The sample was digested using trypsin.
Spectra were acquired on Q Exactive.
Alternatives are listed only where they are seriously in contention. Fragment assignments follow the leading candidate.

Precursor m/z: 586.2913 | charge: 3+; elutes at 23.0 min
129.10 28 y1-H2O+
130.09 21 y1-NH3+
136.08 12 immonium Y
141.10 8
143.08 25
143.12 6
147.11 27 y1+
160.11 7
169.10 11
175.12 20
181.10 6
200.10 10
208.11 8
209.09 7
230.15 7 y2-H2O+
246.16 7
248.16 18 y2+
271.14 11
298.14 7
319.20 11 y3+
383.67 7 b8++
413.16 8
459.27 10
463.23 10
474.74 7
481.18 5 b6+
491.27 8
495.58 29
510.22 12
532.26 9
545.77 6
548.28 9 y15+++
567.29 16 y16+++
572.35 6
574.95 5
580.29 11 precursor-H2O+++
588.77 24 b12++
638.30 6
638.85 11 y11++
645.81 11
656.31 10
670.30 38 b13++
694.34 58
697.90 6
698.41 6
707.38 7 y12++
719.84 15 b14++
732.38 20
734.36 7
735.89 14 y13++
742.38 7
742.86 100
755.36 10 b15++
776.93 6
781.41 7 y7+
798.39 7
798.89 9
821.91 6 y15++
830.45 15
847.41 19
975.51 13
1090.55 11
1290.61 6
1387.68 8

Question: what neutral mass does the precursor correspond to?
Multiplying (m/z − 1.00728) by 3 gives a neutral mass of 1755.852 Da.

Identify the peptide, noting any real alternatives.
GGGDGHERPIAEYVATK, probability 99%